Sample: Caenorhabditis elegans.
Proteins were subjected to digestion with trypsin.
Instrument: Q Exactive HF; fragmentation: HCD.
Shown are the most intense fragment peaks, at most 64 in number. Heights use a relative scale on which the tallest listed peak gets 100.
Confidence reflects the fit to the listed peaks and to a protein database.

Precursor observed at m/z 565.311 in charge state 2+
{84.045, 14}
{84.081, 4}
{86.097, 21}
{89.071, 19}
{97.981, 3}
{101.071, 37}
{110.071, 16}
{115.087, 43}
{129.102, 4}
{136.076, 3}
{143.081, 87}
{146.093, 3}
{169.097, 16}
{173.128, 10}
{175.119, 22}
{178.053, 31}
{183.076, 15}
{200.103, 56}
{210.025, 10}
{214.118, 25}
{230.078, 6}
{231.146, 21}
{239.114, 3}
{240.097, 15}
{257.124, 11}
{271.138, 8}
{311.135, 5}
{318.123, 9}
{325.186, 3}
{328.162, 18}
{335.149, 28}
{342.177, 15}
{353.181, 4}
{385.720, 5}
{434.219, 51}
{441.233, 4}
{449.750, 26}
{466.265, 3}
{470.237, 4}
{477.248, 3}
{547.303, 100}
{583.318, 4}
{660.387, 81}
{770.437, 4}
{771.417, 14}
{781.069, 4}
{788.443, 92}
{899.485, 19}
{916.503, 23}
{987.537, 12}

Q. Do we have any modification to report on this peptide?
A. Yes. Modification list: carbamidomethylation on C9.

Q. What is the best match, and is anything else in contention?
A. AAAQQIIVC[+57.0215]R (confidence 99%)

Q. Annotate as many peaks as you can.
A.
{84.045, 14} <imm(Q-NH3)>
{84.081, 4} <none>
{86.097, 21} <imm(L/I)>
{89.071, 19} <none>
{97.981, 3} <none>
{101.071, 37} <imm(Q)>
{110.071, 16} <none>
{115.087, 43} <a2>
{129.102, 4} <none>
{136.076, 3} <none>
{143.081, 87} <b2>
{146.093, 3} <none>
{169.097, 16} <none>
{173.128, 10} <none>
{175.119, 22} <y1>
{178.053, 31} <none>
{183.076, 15} <none>
{200.103, 56} <int(AQ)>
{210.025, 10} <none>
{214.118, 25} <b3>
{230.078, 6} <none>
{231.146, 21} <none>
{239.114, 3} <none>
{240.097, 15} <none>
{257.124, 11} <int(QQ)>
{271.138, 8} <int(AAQ)>
{311.135, 5} <none>
{318.123, 9} <y2-NH3>
{325.186, 3} <none>
{328.162, 18} <int(AQQ)>
{335.149, 28} <y2>
{342.177, 15} <b4>
{353.181, 4} <none>
{385.720, 5} <none>
{434.219, 51} <y3>
{441.233, 4} <none>
{449.750, 26} <none>
{466.265, 3} <none>
{470.237, 4} <b5>
{477.248, 3} <none>
{547.303, 100} <y4>
{583.318, 4} <b6>
{660.387, 81} <y5>
{770.437, 4} <none>
{771.417, 14} <y6-NH3>
{781.069, 4} <none>
{788.443, 92} <y6>
{899.485, 19} <y7-NH3>
{916.503, 23} <y7>
{987.537, 12} <y8>

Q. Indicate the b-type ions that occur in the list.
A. b2, b3, b4, b5 and b6.

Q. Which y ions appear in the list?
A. y1, y2, y3, y4, y5, y6, y7 and y8.

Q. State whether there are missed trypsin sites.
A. Missed cleavages: none.

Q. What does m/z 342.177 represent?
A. The signal at m/z 342.177 is annotated b4: the first 4 residues (AAAQ), charge 1+.